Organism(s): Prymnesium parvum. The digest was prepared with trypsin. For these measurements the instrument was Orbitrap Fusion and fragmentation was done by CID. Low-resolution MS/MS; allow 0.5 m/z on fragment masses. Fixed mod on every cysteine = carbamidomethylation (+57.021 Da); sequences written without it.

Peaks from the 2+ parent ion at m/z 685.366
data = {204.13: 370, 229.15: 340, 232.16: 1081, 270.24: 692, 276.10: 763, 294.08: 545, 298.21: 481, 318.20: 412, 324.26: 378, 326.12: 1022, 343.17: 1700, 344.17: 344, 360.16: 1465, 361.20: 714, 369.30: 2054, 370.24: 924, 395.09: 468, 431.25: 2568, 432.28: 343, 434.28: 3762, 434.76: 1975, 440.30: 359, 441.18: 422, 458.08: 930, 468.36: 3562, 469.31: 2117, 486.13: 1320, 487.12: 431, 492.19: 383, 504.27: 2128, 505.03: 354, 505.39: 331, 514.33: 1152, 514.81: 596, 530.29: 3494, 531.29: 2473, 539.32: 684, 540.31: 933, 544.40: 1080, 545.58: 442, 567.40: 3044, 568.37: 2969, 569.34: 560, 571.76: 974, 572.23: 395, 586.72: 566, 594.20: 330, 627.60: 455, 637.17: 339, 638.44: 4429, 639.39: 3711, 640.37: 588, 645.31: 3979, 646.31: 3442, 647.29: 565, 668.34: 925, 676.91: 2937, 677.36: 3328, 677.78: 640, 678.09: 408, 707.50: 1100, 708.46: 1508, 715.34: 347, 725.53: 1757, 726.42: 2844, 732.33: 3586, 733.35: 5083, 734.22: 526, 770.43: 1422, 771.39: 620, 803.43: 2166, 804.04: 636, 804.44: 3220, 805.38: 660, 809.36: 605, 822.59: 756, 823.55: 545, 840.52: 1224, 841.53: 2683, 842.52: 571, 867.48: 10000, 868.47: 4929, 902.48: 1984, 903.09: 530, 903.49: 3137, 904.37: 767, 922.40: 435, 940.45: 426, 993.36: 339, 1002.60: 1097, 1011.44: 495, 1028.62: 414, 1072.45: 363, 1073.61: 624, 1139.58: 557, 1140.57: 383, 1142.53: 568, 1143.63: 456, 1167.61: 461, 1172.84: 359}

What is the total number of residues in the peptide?
Number of residues: 14.

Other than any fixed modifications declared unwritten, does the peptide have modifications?
No modifications to list.

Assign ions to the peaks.
y2 +GK (204.13), y3 +N (318.20), y5 +PD (530.29), y6 +D (645.31), y7 +S (732.33), y8 +A (803.43), y9 +V (902.48), b3 +VVV (298.21), b4 +A (369.30), b5 +V (468.36), b6 +V (567.40), b7 +A (638.44), b8 +S (725.53), b9 +D (840.52), y7-NH3 (715.34), b8-H2O (707.50), b9-H2O (822.59), a3 (270.24), a5 (440.30), a6 (539.32)

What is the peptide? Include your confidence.
VVVAVVASDPDNGK, probability 99%